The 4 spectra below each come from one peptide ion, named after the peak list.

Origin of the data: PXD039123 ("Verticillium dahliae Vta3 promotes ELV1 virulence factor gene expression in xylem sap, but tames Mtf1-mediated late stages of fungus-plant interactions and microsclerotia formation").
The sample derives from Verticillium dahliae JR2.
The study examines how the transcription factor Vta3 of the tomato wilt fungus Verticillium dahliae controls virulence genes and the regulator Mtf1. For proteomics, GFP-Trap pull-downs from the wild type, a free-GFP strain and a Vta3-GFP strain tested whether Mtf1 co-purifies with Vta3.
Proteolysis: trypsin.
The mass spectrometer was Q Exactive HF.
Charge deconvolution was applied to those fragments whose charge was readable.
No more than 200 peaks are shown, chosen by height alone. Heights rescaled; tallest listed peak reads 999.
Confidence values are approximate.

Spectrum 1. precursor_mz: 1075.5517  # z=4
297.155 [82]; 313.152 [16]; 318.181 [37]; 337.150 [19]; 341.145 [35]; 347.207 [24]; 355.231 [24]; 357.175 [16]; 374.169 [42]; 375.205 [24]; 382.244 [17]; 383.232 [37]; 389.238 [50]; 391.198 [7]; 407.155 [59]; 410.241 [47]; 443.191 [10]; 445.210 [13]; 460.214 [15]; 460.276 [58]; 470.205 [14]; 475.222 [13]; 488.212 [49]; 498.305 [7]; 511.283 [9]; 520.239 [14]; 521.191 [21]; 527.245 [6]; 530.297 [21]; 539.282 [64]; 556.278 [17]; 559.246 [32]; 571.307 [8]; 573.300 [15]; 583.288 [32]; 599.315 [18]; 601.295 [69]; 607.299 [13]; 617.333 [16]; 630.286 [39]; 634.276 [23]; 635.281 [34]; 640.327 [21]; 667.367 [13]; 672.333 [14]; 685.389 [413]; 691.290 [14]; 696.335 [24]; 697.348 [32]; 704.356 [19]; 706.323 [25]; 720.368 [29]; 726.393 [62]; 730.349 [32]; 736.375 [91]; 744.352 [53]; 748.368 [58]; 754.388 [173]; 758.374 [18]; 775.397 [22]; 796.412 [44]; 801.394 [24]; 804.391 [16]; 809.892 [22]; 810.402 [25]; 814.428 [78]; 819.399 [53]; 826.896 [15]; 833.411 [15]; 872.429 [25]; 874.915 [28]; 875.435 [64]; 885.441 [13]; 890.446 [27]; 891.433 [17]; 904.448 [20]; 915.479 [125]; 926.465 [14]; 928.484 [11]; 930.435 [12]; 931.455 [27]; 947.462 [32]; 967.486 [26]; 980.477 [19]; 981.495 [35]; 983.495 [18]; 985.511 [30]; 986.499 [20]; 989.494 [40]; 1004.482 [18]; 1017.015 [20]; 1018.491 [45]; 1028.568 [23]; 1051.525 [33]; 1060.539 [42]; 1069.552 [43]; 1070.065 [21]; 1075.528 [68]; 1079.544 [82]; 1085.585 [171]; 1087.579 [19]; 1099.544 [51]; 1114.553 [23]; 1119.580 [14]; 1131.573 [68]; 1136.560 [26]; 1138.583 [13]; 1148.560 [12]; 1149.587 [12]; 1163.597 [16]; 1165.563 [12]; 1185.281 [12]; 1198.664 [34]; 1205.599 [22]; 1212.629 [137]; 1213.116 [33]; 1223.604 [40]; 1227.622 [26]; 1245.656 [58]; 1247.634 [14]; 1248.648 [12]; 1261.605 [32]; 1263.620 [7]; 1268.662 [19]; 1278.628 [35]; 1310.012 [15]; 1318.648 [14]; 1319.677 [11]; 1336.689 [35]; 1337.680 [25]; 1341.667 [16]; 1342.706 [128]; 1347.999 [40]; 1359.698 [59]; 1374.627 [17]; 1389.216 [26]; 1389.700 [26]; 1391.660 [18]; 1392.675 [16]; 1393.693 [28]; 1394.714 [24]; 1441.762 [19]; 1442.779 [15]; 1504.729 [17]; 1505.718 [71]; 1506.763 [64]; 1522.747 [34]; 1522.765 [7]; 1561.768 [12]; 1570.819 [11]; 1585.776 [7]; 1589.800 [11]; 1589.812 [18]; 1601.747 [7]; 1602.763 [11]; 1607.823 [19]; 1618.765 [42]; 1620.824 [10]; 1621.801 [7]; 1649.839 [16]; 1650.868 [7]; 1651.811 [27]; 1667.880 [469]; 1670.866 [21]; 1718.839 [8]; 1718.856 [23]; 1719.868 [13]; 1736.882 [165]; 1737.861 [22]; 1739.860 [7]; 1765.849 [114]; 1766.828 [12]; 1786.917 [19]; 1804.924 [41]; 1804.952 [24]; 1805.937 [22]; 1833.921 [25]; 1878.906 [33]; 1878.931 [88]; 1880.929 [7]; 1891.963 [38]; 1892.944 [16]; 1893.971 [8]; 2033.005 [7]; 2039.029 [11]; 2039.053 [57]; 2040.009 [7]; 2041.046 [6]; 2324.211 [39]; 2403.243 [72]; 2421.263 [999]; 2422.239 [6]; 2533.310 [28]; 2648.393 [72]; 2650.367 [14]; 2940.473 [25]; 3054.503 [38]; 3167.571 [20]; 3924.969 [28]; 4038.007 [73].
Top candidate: LFGGPEFAANKLNYENIPSVVFSHPEVGSIGLTEPQAIEK
Match confidence: 99%
Other contenders: n/a
Modifications: none | Bonds covered: 31 of 39 | Order taken from the database: L1-G3, P5-E6, S19-V20, G28-S29, P35-Q36, I38-K40
Peak annotations: int(PQA) = 297.16 | b3 = 318.18 | int(GGPE) = 341.15 | a4 = 347.21 | int(ENI) = 357.18 | int(PEF) = 374.17 | b4 = 375.21 | y3 = 389.24 | int(LNY) = 391.20 | int(NYE) = 407.16 | int(PQAI) = 410.24 | int(PEFA) = 445.21 | y4 = 460.28 | int(LNYE) = 520.24 | int(PSVVF) = 530.30 | int(PQAIE) = 539.28 | y5-NH3 = 571.31 | a6 = 573.30 | b6-H2O = 583.29 | b6 = 601.30 | int(PEFAAN) = 630.29 | y6-H2O = 667.37 | y6 = 685.39 | a7 = 720.37 | b7-H2O = 730.35 | b7 = 748.37 | y22³⁺ = 775.40 | y7-H2O = 796.41 | b8-H2O = 801.39 | y7 = 814.43 | b8 = 819.40 | b9-H2O = 872.43 | b16-NH3²⁺ = 874.92 | b9 = 890.45 | y8 = 915.48 | y26³⁺ = 926.47 | b17-NH3²⁺ = 931.46 | b27³⁺ = 986.50 | b10 = 1004.48 | y9 = 1028.57 | y20-H2O²⁺ = 1060.54 | y20²⁺ = 1069.55 | y10 = 1085.59 | b11-H2O = 1114.55 | y11 = 1198.66 | b34³⁺ = 1205.60 | b12 = 1245.66 | y12-NH3 = 1268.66 | b13-H2O = 1341.67 | y13 = 1342.71 | b13 = 1359.70 | y26²⁺ = 1389.22 | y14 = 1441.76 | b14-H2O = 1504.73 | b14-NH3 = 1505.72 | b14 = 1522.75 | y15 = 1570.82 | b30²⁺ = 1607.82 | y16-H2O = 1649.84 | y16-NH3 = 1650.87 | b15 = 1651.81 | y16 = 1667.88 | a16 = 1737.86 | b16 = 1765.85 | y17-H2O = 1786.92 | y17 = 1804.95 | b17 = 1878.93 | y18 = 1891.96 | y19 = 2039.05 | y22 = 2324.21 | y23-H2O = 2403.24 | y23 = 2421.26 | y25 = 2648.39 | y27 = 2940.47 | y28 = 3054.50 | y29 = 3167.57 | y36 = 3924.97

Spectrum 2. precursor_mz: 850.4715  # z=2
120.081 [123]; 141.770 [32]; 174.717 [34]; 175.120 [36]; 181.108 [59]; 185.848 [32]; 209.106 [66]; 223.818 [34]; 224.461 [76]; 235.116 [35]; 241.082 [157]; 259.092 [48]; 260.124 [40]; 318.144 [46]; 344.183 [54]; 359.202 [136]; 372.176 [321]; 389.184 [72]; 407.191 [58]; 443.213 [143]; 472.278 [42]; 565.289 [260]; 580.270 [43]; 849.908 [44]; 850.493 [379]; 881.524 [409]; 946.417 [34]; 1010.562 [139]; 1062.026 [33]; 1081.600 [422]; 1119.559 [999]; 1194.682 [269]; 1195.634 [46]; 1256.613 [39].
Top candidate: FSTAVIAEPQAILPSR
Match confidence: 90%
Other contenders: n/a
Modifications: none | Bonds covered: 7 of 15 | Order taken from the database: F1-A4, P9-L13, P14-S15
Peak annotations: imm. F = 120.08 | y1 = 175.12 | int(STA) = 260.12 | b3-H2O = 318.14 | y3 = 359.20 | b4-H2O = 389.18 | b4 = 407.19 | y8 = 881.52 | y9 = 1010.56 | y10 = 1081.60 | y11 = 1194.68

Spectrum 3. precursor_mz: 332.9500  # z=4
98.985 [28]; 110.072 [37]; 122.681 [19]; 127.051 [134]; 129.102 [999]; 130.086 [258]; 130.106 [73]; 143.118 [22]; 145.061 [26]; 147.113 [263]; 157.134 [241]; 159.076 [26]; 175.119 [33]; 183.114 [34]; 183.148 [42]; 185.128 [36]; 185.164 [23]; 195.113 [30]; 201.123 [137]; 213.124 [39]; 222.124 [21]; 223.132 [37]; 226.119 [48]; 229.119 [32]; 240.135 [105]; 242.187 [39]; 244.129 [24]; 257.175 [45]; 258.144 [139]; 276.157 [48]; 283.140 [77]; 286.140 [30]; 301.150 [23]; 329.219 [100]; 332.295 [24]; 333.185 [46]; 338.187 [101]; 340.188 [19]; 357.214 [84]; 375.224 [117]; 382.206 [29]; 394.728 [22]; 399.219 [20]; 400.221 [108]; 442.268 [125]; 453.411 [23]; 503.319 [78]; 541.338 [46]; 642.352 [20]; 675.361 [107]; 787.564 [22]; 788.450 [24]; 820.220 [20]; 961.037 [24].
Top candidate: ALKEVLGDKVEK
Match confidence: 99%
Other contenders: n/a
Modifications: none | Bonds covered: 8 of 11 | Order taken from the database: A1-L2, K3-E4, G7-D8
Peak annotations: y1-H2O = 129.10 | y1-NH3 = 130.09 | y1-H2O isotope = 130.11 | y1 = 147.11 | a2 = 157.13 | b2 = 185.13 | int(EV-CO) = 201.12 | b4-NH3²⁺ = 213.12 | int(EV) = 229.12 | int(LK) = 242.19 | int(DK) = 244.13 | y2-H2O = 258.14 | y2 = 276.16 | int(LGD) = 286.14 | int(GDK) = 301.15 | y6²⁺ = 338.19 | y3-H2O = 357.21 | y3 = 375.22 | y7²⁺ = 394.73 | int(GDKV) = 400.22 | b4 = 442.27 | y4 = 503.32 | b5 = 541.34 | y6 = 675.36 | y7 = 788.45

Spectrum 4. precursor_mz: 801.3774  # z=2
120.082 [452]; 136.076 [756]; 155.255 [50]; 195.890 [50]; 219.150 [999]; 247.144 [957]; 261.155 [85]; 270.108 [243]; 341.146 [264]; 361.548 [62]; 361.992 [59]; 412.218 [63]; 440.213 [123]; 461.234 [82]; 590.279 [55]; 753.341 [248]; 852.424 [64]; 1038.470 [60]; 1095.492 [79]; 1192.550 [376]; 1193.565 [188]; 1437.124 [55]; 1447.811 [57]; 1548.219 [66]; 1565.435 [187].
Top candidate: VFYPGDAVYEAENK
Match confidence: 99%
Other contenders: n/a
Modifications: none | Bonds covered: 8 of 13 | Order taken from the database: V1-F2, D6-V8, A11-E12, N13-K14
Peak annotations: imm. F = 120.08 | imm. Y = 136.08 | a2 = 219.15 | b2 = 247.14 | y2 = 261.16 | int(PGD) = 270.11 | int(PGDA) = 341.15 | int(PGDAV) = 440.21 | y4 = 461.23 | y5 = 590.28 | y6 = 753.34 | y9 = 1038.47 | y10 = 1095.49 | y11 = 1192.55